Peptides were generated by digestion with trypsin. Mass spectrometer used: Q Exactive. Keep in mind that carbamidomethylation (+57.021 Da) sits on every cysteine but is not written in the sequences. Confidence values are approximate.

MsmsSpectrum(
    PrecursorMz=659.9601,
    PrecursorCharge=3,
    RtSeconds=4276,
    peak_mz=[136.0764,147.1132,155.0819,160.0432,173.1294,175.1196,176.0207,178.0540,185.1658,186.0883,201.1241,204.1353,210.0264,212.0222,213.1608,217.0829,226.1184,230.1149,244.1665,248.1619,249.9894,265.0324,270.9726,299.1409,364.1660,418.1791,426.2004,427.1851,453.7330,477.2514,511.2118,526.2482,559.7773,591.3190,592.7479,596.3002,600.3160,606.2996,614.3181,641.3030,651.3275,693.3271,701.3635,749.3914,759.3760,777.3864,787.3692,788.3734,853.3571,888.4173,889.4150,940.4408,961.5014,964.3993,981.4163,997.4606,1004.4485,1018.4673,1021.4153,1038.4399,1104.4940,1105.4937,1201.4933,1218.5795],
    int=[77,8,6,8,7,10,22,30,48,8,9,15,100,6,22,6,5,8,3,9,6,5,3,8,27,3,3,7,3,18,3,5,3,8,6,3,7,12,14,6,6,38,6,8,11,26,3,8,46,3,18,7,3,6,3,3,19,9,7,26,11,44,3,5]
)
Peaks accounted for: 136.08 is imm. Y, 853.36 is y7, 693.33 is y6, 364.17 is y3, 777.39 is b7, 1038.44 is y9, 477.25 is y4, 204.14 is y2, 614.32 is b6, 606.30 is y5, 759.38 is b7-H2O, 186.09 is internal GQ, 147.11 is y1, 749.39 is a7, 427.19 is y7²⁺, 940.44 is b8, 1021.42 is y9-NH3, 592.75 is y10-NH3²⁺, 964.40 is y8-NH3, 217.08 is internal SE, 1201.49 is y10, 511.21 is y9-NH3²⁺, 596.30 is b6-H2O, 981.42 is y8, 418.18 is y7-H2O²⁺, 997.46 is b9, 426.20 is b4-H2O
Sequence: ADKEGLYYGQCSELCGK 99%
Formula: C83H128N22O30S2
Theoretical neutral mass: 1976.8608 Da
Explained intensity: 45%
Backbone bonds with an ion: 11 of 16
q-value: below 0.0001
Order not fixed by the main ion series: A1-L6